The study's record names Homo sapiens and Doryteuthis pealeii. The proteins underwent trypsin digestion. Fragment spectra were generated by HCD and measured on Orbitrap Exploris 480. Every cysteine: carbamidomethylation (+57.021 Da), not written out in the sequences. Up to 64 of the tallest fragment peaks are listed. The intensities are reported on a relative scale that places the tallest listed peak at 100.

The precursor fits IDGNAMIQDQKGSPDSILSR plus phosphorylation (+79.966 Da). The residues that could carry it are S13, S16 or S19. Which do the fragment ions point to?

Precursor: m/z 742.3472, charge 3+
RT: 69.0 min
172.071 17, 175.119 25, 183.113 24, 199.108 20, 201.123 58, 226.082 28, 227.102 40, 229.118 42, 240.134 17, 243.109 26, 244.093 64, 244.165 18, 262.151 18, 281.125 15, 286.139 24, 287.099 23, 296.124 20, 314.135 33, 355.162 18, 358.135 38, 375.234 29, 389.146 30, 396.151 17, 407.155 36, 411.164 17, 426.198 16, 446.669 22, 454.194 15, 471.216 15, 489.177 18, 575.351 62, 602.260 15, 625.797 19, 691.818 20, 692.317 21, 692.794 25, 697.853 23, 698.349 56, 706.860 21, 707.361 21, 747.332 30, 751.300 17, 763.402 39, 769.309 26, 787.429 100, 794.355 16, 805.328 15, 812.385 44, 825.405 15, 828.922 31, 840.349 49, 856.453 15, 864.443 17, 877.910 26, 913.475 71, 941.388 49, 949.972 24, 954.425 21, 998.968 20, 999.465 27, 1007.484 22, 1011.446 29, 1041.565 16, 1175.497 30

The location is S13: IDGNAMIQDQKGS(ph)PDSILSR. The signal assigned to y5 at 575.351 and y7 at 787.429 is compatible with S13 and not with S16. The observation of y3 at 375.234, y5 at 575.351 and y7 at 787.429 is consistent with S13 and inconsistent with S19.

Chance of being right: 99%
Peak annotations: y1 (175.119), y2 (262.151), y3 (375.234), y5 (575.351), y7 (787.429), y8 (954.425), y9 (1011.446), y12 2+ (691.818), y14 2+ (812.385), y15 2+ (877.910), y18 2+ (998.968), b2 (229.118), b3 (286.139), b5 (471.216), b6 (602.260), y8-H3PO4 (856.453), y9-H3PO4 (913.475), y10-H3PO4 (1041.565), y11-NH3 2+ (625.797), y13-H3PO4 2+ (706.860), y13-NH3 2+ (747.332), y14-H3PO4 2+ (763.402), y15-H3PO4 2+ (828.922), y16-H3PO4 2+ (864.443), y18-H3PO4 2+ (949.972), y19-H3PO4 2+ (1007.484), b5-NH3 (454.194), a2 (201.123), int GN (172.071), int GNA (243.109), int QD (244.093), int DGN (287.099), int DGNA (358.135), y12 2+ M+1 (692.317), y13-H3PO4 2+ M+1 (707.361), y18 2+ M+1 (999.465)